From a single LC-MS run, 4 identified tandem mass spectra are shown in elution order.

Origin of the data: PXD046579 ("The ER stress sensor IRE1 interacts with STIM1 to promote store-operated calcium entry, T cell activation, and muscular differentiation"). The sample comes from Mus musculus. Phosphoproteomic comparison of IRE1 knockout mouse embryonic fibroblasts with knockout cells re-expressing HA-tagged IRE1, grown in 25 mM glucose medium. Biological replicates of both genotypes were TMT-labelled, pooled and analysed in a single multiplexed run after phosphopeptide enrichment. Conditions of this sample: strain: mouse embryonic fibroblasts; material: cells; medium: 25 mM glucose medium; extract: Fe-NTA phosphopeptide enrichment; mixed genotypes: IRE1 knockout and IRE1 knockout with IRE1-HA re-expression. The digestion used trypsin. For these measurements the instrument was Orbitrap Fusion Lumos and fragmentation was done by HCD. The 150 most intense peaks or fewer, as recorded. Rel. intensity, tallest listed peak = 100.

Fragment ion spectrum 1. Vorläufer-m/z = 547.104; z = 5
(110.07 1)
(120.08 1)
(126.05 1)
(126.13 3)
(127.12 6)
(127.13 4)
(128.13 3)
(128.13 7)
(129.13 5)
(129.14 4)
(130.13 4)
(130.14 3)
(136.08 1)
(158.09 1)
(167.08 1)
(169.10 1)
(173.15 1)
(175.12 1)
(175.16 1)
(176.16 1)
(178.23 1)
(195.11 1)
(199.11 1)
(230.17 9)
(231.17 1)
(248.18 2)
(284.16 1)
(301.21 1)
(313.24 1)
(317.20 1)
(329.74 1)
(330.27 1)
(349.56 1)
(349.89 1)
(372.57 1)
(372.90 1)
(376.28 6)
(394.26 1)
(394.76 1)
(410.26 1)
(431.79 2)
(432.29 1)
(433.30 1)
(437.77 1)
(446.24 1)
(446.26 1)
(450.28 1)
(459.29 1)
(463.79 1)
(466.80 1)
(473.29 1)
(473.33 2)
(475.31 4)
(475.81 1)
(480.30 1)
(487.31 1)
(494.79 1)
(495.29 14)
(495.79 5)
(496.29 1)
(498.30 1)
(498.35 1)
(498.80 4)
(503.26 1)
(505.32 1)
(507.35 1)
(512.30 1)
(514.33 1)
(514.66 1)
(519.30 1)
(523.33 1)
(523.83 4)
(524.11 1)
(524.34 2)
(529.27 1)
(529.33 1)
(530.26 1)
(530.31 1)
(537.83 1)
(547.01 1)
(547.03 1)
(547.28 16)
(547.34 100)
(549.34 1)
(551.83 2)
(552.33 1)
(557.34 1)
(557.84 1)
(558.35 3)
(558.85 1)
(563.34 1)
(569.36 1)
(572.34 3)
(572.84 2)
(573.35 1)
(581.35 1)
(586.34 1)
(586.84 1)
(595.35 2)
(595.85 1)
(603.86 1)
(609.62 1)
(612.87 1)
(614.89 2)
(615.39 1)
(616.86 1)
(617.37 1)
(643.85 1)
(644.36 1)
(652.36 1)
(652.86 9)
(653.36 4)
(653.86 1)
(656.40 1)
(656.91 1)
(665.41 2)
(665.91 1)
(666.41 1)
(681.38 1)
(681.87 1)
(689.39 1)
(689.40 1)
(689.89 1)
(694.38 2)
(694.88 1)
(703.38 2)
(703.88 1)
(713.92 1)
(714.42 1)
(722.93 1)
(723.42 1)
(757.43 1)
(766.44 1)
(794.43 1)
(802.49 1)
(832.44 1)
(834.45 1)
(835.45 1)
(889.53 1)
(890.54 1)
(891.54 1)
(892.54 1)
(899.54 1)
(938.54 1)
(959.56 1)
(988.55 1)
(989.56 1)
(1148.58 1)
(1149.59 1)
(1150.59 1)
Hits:
1. [TMT6plex]-AK[TMT6plex]ESDLSDTLS[Phospho]PSK[TMT6plex]EK[TMT6plex] [confident]
Calculated mass: 2730.4864 Da
Bonds covered: 14 of 15
Stretches of unproven order: L10-S11
Fragment assignments: reporter = 126.13, reporter = 127.12, reporter = 127.13, reporter = 128.13, reporter = 128.13, reporter = 129.13, reporter = 129.14, reporter = 130.13, reporter = 130.14, whole tag = 230.17, whole tag+i = 231.17, b1 = 301.21, b2^2 = 329.74, y5^3 = 349.56, y5^3+i = 349.89, y1 = 376.28, b3^2 = 394.26, b3^2+i = 394.76, y3^2 = 431.79, y3^2+i = 432.29, b4^2 = 437.77, y4^2 = 475.31, y4^2+i = 475.81, y2-H2O = 487.31, b5^2 = 495.29, b5^2+i = 495.79, b5^2+2i = 496.29, y2 = 505.32, y5^2 = 523.83, y5^2+i = 524.34, b6^2 = 551.83, b6^2+i = 552.33, y6-H3PO4^2 = 558.35, y6-H3PO4^2+i = 558.85, b7-H2O^2 = 586.34, b7-H2O^2+i = 586.84, b7^2 = 595.35, b7^2+i = 595.85, y7-H3PO4^2 = 614.89, y7-H3PO4^2+i = 615.39, b8-H2O^2 = 643.85, b8-H2O^2+i = 644.36, b8^2 = 652.86, b8^2+i = 653.36, b8^2+2i = 653.86, y8-H3PO4^2 = 665.41, y8-H3PO4^2+i = 665.91, y8-H3PO4^2+2i = 666.41, b9-H2O^2 = 694.38, b9-H2O^2+i = 694.88, b9^2 = 703.38, b9^2+i = 703.88, y9-H3PO4^2 = 722.93, y9-H3PO4^2+i = 723.42, y10-H3PO4^2 = 766.44, b11-H3PO4^2 = 794.43, b5 = 989.56

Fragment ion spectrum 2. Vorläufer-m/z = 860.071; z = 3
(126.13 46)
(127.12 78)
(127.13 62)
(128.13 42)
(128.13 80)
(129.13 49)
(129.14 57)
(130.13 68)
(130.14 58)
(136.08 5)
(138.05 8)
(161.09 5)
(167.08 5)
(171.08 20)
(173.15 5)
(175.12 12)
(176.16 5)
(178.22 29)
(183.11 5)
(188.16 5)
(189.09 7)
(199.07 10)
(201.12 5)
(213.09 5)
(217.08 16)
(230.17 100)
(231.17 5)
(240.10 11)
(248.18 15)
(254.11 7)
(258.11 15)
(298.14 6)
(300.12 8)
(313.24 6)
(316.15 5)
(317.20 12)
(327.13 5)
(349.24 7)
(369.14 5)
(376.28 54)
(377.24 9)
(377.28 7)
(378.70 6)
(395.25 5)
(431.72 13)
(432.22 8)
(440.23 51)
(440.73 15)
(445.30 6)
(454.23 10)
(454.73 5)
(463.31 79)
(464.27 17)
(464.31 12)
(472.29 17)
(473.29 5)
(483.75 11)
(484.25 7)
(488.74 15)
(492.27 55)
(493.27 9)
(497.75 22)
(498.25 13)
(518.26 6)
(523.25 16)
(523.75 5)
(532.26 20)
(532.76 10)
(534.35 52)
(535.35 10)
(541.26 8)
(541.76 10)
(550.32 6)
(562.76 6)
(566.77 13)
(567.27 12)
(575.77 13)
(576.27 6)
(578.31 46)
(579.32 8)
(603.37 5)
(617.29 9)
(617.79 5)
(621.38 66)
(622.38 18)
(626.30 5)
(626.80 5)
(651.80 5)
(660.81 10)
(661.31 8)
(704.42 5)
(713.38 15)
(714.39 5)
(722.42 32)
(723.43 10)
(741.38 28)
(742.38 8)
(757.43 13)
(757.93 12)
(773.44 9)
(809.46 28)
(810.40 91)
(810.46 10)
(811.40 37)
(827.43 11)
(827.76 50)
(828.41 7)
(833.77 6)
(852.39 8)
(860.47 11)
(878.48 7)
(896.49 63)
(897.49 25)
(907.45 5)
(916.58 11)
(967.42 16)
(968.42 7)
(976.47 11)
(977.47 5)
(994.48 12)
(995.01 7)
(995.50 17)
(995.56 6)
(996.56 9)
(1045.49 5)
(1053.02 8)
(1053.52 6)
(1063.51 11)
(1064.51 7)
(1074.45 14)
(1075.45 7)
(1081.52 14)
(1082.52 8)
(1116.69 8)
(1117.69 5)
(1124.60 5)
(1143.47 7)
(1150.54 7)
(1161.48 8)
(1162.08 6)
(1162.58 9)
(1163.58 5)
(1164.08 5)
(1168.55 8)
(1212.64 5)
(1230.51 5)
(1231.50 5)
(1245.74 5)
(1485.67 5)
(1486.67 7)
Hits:
1. [TMT6plex]-SFNYS[Phospho]PSSSTSEVSSTSASK[TMT6plex] [confident]
Calculated mass: 2577.1889 Da
Bonds covered: 13 of 19
Stretches of unproven order: S5-S11
Fragment assignments: reporter = 126.13, reporter = 127.12, reporter = 127.13, reporter = 128.13, reporter = 128.13, reporter = 129.13, reporter = 129.14, reporter = 130.13, reporter = 130.14, immonium Y = 136.08, internal-ST-CO = 161.09, internal-ST-H2O = 171.08, internal-ST = 189.09, internal-SE-H2O = 199.07, internal-SE = 217.08, whole tag = 230.17, whole tag+i = 231.17, internal-SEV-H2O = 298.14, internal-SEV = 316.15, b1 = 317.20, y1 = 376.28, y1+i = 377.28, y7-NH3^2 = 440.23, y7-NH3^2+i = 440.73, y2-H2O = 445.30, y2 = 463.31, b2 = 464.27, y2+i = 464.31, y3 = 534.35, y3+i = 535.35, a3 = 550.32, b3 = 578.31, b3+i = 579.32, y4-H2O = 603.37, y4 = 621.38, y4+i = 622.38, y5-H2O = 704.42, a4 = 713.38, a4+i = 714.39, y5 = 722.42, y5+i = 723.43, b4 = 741.38, b4+i = 742.38, y6 = 809.46, b5-H3PO4 = 810.40, y6+i = 810.46, b5-H3PO4+i = 811.40, y7-H2O = 878.48, y7 = 896.49, y7+i = 897.49, b6-H3PO4 = 907.45, b7-H3PO4 = 994.48, y8 = 995.56, b7-H2O = 1074.45, b7-H2O+i = 1075.45, b8-H3PO4 = 1081.52, b8-H3PO4+i = 1082.52, y9 = 1124.60, b8-H2O = 1161.48, b9-H3PO4 = 1168.55, b12-H3PO4 = 1485.67, b12-H3PO4+i = 1486.67

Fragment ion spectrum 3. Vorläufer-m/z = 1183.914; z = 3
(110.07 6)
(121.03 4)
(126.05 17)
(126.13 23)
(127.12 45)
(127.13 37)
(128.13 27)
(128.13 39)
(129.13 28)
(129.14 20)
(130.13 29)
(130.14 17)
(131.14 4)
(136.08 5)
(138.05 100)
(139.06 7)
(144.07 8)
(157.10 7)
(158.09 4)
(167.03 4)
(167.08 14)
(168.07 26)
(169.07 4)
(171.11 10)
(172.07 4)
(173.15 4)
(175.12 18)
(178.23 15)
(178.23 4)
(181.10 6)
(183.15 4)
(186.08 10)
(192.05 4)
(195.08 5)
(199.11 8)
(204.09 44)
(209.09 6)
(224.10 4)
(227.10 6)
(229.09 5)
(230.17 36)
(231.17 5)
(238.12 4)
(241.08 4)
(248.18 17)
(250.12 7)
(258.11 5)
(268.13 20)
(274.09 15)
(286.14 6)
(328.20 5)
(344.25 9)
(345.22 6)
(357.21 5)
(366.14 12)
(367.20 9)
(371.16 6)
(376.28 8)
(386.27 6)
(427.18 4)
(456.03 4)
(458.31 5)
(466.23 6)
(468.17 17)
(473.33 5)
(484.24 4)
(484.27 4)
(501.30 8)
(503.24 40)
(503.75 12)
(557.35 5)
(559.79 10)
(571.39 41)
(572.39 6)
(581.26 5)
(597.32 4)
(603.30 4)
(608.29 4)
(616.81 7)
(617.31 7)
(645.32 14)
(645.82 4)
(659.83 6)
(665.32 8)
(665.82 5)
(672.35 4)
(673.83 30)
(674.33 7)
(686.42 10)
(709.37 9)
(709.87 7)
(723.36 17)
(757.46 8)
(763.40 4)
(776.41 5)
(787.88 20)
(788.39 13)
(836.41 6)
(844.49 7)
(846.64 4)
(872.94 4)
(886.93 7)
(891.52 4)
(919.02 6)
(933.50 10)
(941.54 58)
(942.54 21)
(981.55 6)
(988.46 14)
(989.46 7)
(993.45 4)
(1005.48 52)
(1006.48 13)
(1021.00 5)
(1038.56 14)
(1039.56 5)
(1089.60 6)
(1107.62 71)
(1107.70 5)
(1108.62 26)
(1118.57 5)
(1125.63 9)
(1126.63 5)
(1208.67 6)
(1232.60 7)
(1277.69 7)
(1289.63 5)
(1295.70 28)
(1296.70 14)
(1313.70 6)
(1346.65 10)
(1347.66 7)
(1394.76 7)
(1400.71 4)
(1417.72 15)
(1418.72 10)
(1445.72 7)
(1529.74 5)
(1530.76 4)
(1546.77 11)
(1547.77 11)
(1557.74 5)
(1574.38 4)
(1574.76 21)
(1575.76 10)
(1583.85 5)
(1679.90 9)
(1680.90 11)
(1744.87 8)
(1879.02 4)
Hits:
1. [TMT6plex]-RDTSSNDINGGVEPTPSTVSTPS[Phospho]PSADLLGLR [probable]
2. [TMT6plex]-RDTSSNDINGGVEPTPSTVST[Phospho]PSPSADLLGLR [unlikely]
Too few site-determining ions to place the modification firmly.
Calculated mass: 3548.7199 Da
Bonds covered: 21 of 31
Stretches of unproven order: T3-S5, N6-D7, P16-T21, P22-S23, G30-L31
Fragment assignments, taking the likeliest candidate: reporter = 126.13, reporter = 127.12, reporter = 127.13, reporter = 128.13, reporter = 128.13, reporter = 129.13, reporter = 129.14, reporter = 130.13, reporter = 130.14, reporter = 131.14, internal-GV = 157.10, y1-NH3 = 158.09, internal-LG = 171.11, internal-NG = 172.07, y1 = 175.12, internal-PT-H2O = 181.10, internal-PT = 199.11, internal-EP-H2O = 209.09, internal-EP = 227.10, internal-NGG = 229.09, whole tag = 230.17, whole tag+i = 231.17, internal-GVE-H2O = 268.13, internal-GVE = 286.14, y3-NH3 = 328.20, y3 = 345.22, internal-PSAD = 371.16, b1 = 386.27, y4 = 458.31, internal-PTPST = 484.24, b2-NH3 = 484.27, b2 = 501.30, b7^2 = 503.24, b7^2+i = 503.75, b8^2 = 559.79, y5 = 571.39, y5+i = 572.39, internal-PSADLL = 597.32, y11^2 = 603.30, b9-NH3^2 = 608.29, b9^2 = 616.81, b9^2+i = 617.31, b10^2 = 645.32, b10^2+i = 645.82, b11-NH3^2 = 665.32, b11-NH3^2+i = 665.82, b4-NH3 = 672.35, b11^2 = 673.83, b11^2+i = 674.33, y6 = 686.42, b12^2 = 723.36, y7 = 757.46, b5 = 776.41, b13^2 = 787.88, b13^2+i = 788.39, b14^2 = 836.41, y8 = 844.49, b15^2 = 886.93, y9 = 941.54, y9+i = 942.54, b7-NH3 = 988.46, b7-NH3+i = 989.46, b7 = 1005.48, b7+i = 1006.48, b18-NH3^2 = 1021.00, y11-H3PO4 = 1107.62, y11-H3PO4+i = 1108.62, b8 = 1118.57, y12-H3PO4 = 1208.67, b9 = 1232.60, b10 = 1289.63, y13-H3PO4 = 1295.70, y13-H3PO4+i = 1296.70, b11 = 1346.65, b11+i = 1347.66, y14-H3PO4 = 1394.76, a12 = 1417.72, a12+i = 1418.72, b12 = 1445.72, a13 = 1546.77, a13+i = 1547.77, b13-NH3 = 1557.74, b13 = 1574.76, b13+i = 1575.76, y17-H3PO4 = 1679.90, y17-H3PO4+i = 1680.90

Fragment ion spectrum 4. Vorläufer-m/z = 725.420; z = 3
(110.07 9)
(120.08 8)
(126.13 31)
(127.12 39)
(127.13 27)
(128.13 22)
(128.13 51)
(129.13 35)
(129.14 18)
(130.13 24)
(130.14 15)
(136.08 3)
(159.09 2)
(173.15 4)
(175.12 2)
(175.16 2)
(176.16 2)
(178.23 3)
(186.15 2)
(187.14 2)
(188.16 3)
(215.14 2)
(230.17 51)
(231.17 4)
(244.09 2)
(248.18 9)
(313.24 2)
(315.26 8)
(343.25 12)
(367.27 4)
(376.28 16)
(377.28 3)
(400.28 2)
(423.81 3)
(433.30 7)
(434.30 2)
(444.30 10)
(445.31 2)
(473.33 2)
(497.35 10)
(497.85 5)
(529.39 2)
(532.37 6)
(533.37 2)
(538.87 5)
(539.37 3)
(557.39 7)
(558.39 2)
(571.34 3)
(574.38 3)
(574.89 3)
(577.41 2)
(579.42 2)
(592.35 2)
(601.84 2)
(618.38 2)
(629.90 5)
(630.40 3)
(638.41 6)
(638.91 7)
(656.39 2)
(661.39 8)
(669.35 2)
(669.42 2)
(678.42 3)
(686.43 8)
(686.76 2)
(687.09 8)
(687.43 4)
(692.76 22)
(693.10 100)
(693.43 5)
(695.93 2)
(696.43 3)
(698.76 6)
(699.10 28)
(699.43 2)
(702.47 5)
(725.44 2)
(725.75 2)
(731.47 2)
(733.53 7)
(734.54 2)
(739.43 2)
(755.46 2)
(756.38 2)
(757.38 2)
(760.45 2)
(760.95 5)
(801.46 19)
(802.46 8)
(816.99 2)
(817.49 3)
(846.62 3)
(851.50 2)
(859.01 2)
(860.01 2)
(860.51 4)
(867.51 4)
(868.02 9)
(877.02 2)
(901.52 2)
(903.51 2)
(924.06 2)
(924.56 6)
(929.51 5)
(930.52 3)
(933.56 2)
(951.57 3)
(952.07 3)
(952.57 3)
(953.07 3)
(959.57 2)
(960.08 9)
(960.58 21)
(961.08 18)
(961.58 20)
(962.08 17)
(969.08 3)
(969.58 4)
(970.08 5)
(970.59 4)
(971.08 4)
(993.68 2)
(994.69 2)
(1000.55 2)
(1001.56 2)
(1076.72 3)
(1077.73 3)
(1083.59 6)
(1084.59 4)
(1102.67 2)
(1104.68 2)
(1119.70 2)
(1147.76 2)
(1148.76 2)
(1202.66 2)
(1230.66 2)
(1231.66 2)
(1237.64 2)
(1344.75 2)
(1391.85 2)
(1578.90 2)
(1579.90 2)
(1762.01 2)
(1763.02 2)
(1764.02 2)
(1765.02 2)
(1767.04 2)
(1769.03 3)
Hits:
1. [TMT6plex]-LTLEDQAT[Phospho]FIK[TMT6plex]K[TMT6plex] [confident]
Calculated mass: 2173.2368 Da
Bonds covered: 11 of 11
Stretches of unproven order: none
Fragment assignments: immonium F = 120.08, reporter = 126.13, reporter = 127.12, reporter = 127.13, reporter = 128.13, reporter = 128.13, reporter = 129.13, reporter = 129.14, reporter = 130.13, reporter = 130.14, whole tag = 230.17, whole tag+i = 231.17, a1 = 315.26, b1 = 343.25, y2^2 = 367.27, y1 = 376.28, y1+i = 377.28, y3^2 = 423.81, b2 = 444.30, b2+i = 445.31, y4^2 = 497.35, y4^2+i = 497.85, a3 = 529.39, y5-H3PO4^2 = 538.87, y5-H3PO4^2+i = 539.37, b3 = 557.39, b3+i = 558.39, y6-H3PO4^2 = 574.38, y6-H3PO4^2+i = 574.89, y7-H3PO4^2 = 638.41, y7-H3PO4^2+i = 638.91, b4 = 686.43, b4+i = 687.43, precursor-H3PO4^3 = 692.76, y8-H3PO4^2 = 695.93, y8-H3PO4^2+i = 696.43, y2 = 733.53, y2+i = 734.54, y9-H3PO4^2 = 760.45, b5 = 801.46, b5+i = 802.46, y10-H3PO4^2 = 816.99, y3 = 846.62, y11-H3PO4^2 = 867.51, a6 = 901.52, b6 = 929.51, b6+i = 930.52, y4 = 993.68, y4+i = 994.69, b7 = 1000.55, b7+i = 1001.56, y5-H3PO4 = 1076.72, y5-H3PO4+i = 1077.73, b8-H3PO4 = 1083.59, b8-H3PO4+i = 1084.59, y6-H3PO4 = 1147.76, y6-H3PO4+i = 1148.76, b9-H3PO4 = 1230.66, b9-H3PO4+i = 1231.66